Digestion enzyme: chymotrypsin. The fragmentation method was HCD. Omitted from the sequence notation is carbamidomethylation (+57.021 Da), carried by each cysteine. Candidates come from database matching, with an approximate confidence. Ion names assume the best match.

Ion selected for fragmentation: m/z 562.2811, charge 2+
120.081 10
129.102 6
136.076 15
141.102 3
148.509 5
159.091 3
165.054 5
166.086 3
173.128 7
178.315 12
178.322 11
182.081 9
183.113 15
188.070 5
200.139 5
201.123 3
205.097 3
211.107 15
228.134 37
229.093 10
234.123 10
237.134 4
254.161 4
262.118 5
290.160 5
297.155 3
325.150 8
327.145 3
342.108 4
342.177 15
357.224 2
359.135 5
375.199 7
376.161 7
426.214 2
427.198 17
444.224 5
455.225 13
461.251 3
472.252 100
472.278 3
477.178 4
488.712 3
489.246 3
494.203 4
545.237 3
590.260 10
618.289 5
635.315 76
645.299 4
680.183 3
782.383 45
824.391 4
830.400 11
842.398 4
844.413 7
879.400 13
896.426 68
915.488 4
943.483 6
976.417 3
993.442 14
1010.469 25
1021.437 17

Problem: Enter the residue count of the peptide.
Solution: Its length is 9 residues.

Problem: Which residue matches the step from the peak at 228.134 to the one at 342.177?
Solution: A residue mass of 114.043, that of asparagine (N), matches the observed gap of 114.043.

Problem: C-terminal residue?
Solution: Alanine [A].

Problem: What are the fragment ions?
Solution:
  375.199 y3 +REA
  472.252 y4 +P
  635.315 y5 +Y
  782.383 y6 +F
  896.426 y7 +N
  1010.469 y8 +N
  228.134 b2 +LN
  342.177 b3 +N
  489.246 b4 +F
  455.225 y4-NH3
  618.289 y5-NH3
  879.400 y7-NH3
  993.442 y8-NH3
  211.107 b2-NH3
  325.150 b3-NH3
  200.139 a2
  461.251 a4
  229.093 int(NN)
  234.123 int(NF-CO)
  254.161 int(PR)
  262.118 int(NF)
  376.161 int(NNF)
  120.081 imm(F)
  136.076 imm(Y)

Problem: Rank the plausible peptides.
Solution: LNNFYPREA
ID confidence: near certain